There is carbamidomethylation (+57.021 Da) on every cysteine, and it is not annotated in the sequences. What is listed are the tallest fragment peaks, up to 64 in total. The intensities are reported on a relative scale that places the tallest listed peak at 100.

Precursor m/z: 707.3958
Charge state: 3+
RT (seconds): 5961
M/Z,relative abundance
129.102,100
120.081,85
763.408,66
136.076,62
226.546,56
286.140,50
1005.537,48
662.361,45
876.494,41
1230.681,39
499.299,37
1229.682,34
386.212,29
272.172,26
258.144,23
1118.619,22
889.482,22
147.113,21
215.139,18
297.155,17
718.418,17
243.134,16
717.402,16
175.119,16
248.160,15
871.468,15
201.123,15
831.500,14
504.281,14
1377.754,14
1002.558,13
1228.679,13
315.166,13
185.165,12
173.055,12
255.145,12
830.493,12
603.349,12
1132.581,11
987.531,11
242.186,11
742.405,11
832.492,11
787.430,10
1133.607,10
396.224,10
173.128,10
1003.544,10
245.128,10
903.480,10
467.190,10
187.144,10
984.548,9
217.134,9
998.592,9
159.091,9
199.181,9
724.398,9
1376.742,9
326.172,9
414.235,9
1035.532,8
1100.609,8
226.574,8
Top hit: VGGTVVASAFLIELTYLNPR (very high)
Elemental formula: C98H158N24O28
Intensity explained: 62%
Source protein: Adenine phosphoribosyltransferase (apt, H9UDI3)
Protein positions: 137-156
Species: Fervidobacterium pennivorans
Measured neutral mass: 2119.166 Da
Residues whose order the peaks leave open: V1-T4, V6-A9
Assigned peaks: {"175.119": "y1", "272.172": "y2", "386.212": "y3", "499.299": "y4", "662.361": "y5", "763.408": "y6", "876.494": "y7", "1005.537": "y8", "1118.619": "y9", "315.166": "b4", "414.235": "b5", "742.405": "b9", "889.482": "b10", "1002.558": "b11", "255.145": "y2-NH3", "987.531": "y8-H2O", "1100.609": "y9-H2O", "297.155": "b4-H2O", "396.224": "b5-H2O", "724.398": "b9-H2O", "871.468": "b10-H2O", "984.548": "b11-H2O", "129.102": "a2", "173.128": "internal-TV-CO", "187.144": "internal-LT-CO", "201.123": "internal-TV", "215.139": "internal-LT", "243.134": "internal-IE", "258.144": "internal-GTV", "120.081": "Imm-F", "136.076": "Imm-Y"}

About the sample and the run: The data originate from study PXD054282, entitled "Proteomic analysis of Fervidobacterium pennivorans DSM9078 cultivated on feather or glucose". Organism(s): Fervidobacterium pennivorans DSM 9078. Sample details: strain: DSM 9078; genome: CP003260. The digest was prepared with trypsin. The instrument was Orbitrap Exploris 480.